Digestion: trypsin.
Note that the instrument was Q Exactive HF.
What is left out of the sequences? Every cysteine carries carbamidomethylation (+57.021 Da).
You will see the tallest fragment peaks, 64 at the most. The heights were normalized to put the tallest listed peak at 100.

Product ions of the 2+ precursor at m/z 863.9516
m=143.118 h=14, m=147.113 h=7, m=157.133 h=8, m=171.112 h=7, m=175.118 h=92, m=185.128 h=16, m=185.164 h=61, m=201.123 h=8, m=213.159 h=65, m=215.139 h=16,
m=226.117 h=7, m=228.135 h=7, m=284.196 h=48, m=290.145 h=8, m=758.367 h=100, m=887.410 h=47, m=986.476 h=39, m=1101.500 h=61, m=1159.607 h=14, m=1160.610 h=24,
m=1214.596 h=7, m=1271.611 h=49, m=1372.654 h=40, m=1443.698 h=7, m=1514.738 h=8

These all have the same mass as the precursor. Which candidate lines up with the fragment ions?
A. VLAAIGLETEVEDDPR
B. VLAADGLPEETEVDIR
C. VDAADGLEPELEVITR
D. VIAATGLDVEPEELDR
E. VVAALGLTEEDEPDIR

(D)
Counting the matched b and y ions gives 6 for A, 6 for B, 1 for C, 13 for D and 1 for E.

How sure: 0.90
Ion assignments: 143.118 = GL-CO internal | 157.133 = IA-CO internal | 171.112 = GL internal | 175.118 = y1 | 185.128 = IA internal | 185.164 = a2 | 213.159 = b2 | 284.196 = b3 | 290.145 = y2 | 758.367 = y6 | 887.410 = y7 | 986.476 = y8 | 1101.500 = y9 | 1214.596 = y10 | 1271.611 = y11 | 1372.654 = y12 | 1443.698 = y13 | 1514.738 = y14